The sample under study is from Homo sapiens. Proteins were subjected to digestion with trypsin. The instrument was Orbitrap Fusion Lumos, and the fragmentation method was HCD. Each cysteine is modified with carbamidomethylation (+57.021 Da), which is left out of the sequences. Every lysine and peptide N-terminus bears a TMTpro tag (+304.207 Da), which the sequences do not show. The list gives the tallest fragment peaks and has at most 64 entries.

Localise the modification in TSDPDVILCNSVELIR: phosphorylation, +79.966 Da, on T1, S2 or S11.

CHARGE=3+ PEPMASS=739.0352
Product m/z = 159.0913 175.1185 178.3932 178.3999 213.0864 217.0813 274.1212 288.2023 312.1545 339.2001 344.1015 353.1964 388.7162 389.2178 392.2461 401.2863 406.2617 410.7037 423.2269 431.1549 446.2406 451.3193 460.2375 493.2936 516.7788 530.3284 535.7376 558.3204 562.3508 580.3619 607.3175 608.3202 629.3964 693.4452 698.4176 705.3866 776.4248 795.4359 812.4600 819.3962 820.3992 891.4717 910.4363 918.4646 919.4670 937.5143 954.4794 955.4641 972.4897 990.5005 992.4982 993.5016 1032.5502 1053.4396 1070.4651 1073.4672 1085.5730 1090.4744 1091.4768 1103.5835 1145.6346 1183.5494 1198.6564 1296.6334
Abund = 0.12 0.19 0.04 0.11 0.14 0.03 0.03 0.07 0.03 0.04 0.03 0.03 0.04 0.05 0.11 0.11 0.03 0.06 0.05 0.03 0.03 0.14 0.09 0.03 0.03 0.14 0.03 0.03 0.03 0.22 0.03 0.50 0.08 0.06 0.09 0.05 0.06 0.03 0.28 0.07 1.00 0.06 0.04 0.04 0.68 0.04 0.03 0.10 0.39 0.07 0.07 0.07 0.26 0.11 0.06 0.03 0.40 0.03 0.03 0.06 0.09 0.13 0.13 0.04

The modification must be on S11, not on S2, to fit b3 at 608.3202, b5 at 820.3992 and b6 at 919.4670. The evidence from b3 at 608.3202, b5 at 820.3992 and b6 at 919.4670 fits S11 and not T1. The modification is located at S11, i.e. TSDPDVILCNS(ph)VELIR.

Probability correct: 0.99
Matched peaks:
| m/z | ion |
|---|---|
| 175.1185 | y1 |
| 288.2023 | y2 |
| 401.2863 | y3 |
| 530.3284 | y4 |
| 629.3964 | y5 |
| 910.4363 | y7 |
| 1070.4651 | y8 |
| 535.7376 | y8++ |
| 1183.5494 | y9 |
| 1296.6334 | y10 |
| 406.2617 | b1 |
| 493.2936 | b2 |
| 608.3202 | b3 |
| 820.3992 | b5 |
| 919.4670 | b6 |
| 1032.5502 | b7 |
| 1145.6346 | b8 |
| 698.4176 | y6-H3PO4 |
| 812.4600 | y7-H3PO4 |
| 972.4897 | y8-H3PO4 |
| 1053.4396 | y8-NH3 |
| 1085.5730 | y9-H3PO4 |
| 1198.6564 | y10-H3PO4 |
| 891.4717 | a6 |
| 213.0864 | internal DP |
| 274.1212 | internal LC |
| 312.1545 | internal PDV |